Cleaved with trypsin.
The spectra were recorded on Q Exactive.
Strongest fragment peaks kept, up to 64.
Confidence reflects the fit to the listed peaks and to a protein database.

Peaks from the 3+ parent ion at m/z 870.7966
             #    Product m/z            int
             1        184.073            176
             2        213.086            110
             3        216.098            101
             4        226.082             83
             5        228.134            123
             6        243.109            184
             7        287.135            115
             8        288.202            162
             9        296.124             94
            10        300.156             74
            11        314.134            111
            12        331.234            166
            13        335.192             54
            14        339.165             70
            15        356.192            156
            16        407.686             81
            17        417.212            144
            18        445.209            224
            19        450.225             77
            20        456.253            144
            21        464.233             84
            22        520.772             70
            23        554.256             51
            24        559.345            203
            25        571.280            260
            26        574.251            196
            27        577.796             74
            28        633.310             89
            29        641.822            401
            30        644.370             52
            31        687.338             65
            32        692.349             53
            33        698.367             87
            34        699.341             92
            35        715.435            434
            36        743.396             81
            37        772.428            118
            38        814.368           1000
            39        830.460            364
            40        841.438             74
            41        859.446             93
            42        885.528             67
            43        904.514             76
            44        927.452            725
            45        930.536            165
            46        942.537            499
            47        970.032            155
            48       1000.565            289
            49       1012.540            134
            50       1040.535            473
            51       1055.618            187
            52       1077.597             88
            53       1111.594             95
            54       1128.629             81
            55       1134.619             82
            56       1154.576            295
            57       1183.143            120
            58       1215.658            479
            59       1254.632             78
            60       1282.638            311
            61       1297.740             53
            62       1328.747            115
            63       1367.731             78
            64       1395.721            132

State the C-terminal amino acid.
Lysine [K].

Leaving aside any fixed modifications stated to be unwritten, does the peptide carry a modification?
Negative.

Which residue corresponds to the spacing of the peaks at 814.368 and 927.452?
Gap 113.084: leucine or isoleucine (L/I), residue mass 113.084.

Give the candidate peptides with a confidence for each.
#1 RVAEDQDILNQISQAVDGVLDALK: 99%

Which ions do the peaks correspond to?
216.098 internal-SQ | 228.134 internal-LN | 243.109 internal-NQ | 287.135 internal-SQA | 300.156 internal-VAE | 331.234 y3 | 356.192 internal-LNQ | 407.686 b7(2+) | 456.253 b4 | 464.233 b8(2+) | 520.772 b9(2+) | 554.256 b5-17 | 559.345 y5 | 571.280 b5 | 577.796 b10(2+) | 633.310 b11-17(2+) | 641.822 b11(2+) | 698.367 b12(2+) | 699.341 b6 | 715.435 y7 | 814.368 b7 | 830.460 y8 | 927.452 b8 | 1000.565 y10 | 1012.540 a9 | 1040.535 b9 | 1111.594 y11-17 | 1128.629 y11 | 1154.576 b10 | 1215.658 y12 | 1282.638 b11 | 1328.747 y13 | 1367.731 a12 | 1395.721 b12

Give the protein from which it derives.
Apolipoprotein B-100 (apoba, A0A1S3SQ44), residues 2510 to 2533.

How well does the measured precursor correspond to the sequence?
The calculated value is m/z 870.7960, and the resulting error is +0.7 ppm.

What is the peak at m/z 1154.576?
The m/z 1154.576 peak is b10, meaning the first 10 residues (RVAEDQDILN), charge 1+.